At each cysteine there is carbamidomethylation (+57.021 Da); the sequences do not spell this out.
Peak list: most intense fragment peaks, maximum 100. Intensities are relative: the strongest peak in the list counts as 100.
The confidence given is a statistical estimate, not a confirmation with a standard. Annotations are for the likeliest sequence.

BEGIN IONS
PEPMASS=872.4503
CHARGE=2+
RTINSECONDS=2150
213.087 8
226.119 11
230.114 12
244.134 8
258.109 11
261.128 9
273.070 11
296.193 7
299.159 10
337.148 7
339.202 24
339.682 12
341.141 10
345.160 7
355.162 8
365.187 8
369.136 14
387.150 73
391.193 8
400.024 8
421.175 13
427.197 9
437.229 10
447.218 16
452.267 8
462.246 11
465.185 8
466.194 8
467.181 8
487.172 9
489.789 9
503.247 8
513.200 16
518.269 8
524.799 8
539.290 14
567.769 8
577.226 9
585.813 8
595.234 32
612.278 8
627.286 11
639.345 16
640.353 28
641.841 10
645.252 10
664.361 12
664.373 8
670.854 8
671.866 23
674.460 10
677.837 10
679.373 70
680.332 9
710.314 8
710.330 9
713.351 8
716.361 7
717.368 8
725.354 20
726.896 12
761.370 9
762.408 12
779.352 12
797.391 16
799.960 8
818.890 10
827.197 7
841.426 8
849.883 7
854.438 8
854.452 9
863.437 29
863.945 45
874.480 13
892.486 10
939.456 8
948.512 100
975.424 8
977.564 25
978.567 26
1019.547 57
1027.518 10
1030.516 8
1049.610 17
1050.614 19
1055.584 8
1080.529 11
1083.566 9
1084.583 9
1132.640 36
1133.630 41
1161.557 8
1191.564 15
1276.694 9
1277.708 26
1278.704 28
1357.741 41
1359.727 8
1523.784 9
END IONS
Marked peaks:
ion	m/z
y(6)	664.361
y(9) +GNL	948.512
y(10) +A	1019.547
y(11) +L	1132.640
y(13) +PQ	1357.741
y(13)²⁺	679.373
b(2) +QE	258.109
b(3) +E	387.150
b(6) +PQL	725.354
b(10)	1080.529
y(13)-NH3²⁺	670.854
b(3)-H2O	369.136
b(4)-H2O	466.194
b(4)-NH3	467.181
b(5)-NH3	595.234
b(7)-NH3	779.352
b(11)-H2O	1191.564
a(2)	230.114
precursor-H2O²⁺	863.437
precursor-NH3²⁺	863.945
PQ internal	226.119
EPQ-H2O internal	337.148
PQL internal	339.202
EPQ internal	355.162
Top hit: QEEPQLAGNLEGFLAK - fairly confident
Modifications: none; Calculated mass: 1742.8839 Da; Backbone bonds with an ion: 6 of 15; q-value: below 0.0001

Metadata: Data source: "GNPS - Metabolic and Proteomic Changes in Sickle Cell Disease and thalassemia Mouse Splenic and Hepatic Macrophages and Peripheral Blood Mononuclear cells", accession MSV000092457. This sample is of Mus musculus origin. Sample conditions: material: spleen macrophages; health: beta-thalassemia; genotype: Hbbth3/+ (heterozygous beta1/beta2 globin deletion). The peptides result from digestion with trypsin. Data were collected on timsTOF Pro 2.